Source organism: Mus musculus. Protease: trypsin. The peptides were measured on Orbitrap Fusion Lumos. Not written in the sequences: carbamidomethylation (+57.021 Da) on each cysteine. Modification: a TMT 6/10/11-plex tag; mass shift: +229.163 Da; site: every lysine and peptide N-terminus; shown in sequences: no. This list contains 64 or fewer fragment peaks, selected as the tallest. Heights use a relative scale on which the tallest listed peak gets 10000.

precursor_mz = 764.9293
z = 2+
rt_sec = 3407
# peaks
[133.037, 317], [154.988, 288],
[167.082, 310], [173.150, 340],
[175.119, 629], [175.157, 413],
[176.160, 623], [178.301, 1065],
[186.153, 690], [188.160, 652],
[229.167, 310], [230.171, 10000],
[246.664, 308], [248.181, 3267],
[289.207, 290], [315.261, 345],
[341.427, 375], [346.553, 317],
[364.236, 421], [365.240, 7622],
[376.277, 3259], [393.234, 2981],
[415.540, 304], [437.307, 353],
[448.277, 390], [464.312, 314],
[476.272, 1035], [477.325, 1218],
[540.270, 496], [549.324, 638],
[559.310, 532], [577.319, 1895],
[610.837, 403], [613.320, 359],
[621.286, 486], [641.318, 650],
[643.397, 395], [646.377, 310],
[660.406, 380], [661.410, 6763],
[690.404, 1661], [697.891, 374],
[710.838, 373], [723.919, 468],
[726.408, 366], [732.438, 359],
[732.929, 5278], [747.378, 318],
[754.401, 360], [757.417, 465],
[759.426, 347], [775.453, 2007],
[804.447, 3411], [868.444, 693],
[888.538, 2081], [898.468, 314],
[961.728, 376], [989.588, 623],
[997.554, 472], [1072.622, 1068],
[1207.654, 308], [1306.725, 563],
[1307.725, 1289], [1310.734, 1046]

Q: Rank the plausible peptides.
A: YM[Oxidation]TLNPSTK, very high

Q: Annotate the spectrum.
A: 230.171: whole tag; 365.240: a1; 376.277: y1; 393.234: b1; 476.272: b2-CH4SO; 477.325: y2; 540.270: b2; 577.319: b3-CH4SO; 613.320: a3; 641.318: b3; 643.397: y4-H2O; 661.410: y4; 690.404: b4-CH4SO; 726.408: a4; 732.929: parent-CH4SO^2+; 754.401: b4; 775.453: y5; 804.447: b5-CH4SO; 868.444: b5; 888.538: y6; 989.588: y7; 1072.622: y8-CH4SO